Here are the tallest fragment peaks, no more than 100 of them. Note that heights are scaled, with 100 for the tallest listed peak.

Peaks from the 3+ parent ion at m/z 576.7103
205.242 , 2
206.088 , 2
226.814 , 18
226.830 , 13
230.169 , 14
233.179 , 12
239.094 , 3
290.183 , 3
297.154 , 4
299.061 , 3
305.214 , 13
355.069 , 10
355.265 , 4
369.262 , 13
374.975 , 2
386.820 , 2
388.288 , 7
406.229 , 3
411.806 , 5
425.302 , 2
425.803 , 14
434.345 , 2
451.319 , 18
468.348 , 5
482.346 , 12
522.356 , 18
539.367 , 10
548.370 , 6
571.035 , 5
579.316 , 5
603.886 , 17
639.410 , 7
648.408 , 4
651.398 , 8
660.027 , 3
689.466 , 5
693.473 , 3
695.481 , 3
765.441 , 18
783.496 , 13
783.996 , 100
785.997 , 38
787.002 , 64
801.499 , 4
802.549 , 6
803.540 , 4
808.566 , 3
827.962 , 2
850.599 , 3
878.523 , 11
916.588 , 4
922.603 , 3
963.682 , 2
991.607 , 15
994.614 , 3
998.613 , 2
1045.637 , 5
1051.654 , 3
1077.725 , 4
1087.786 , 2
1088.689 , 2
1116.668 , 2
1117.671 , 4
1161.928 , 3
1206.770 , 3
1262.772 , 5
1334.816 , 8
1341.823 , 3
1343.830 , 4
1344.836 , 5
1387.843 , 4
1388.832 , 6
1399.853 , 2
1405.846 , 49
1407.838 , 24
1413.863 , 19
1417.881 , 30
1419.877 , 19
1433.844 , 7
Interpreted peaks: y1 (451.319) | y2 (522.356) | y3 (651.398) | y4 (765.441) | y5 (878.523) | y6 (991.607) | b1 2+ (369.262) | b2 (850.599) | b2 2+ (425.803) | b3 (963.682) | b3 2+ (482.346) | b4 (1077.725) | b4 2+ (539.367) | b5 (1206.770) | b5 2+ (603.886) | b6 2+ (639.410) | precursor-NH3 3+ (571.035) | cleaved tag (305.214)
Proposed sequence: (tmtpro)-K(tmtpro)LLNEAK(tmtpro)
Match confidence: firm, 99%
Mods: a TMTpro tag on the N-terminus, a TMTpro tag on K1 and a TMTpro tag on K7; Elemental formula: C60[13C]21H141N13[15N]6O20; Calculated mass: 1727.1127 Da; Backbone bonds with an ion: 6 of 6; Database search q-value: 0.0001

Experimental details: The peptides result from digestion with trypsin. Tandem mass spectra were obtained on Orbitrap Fusion Lumos.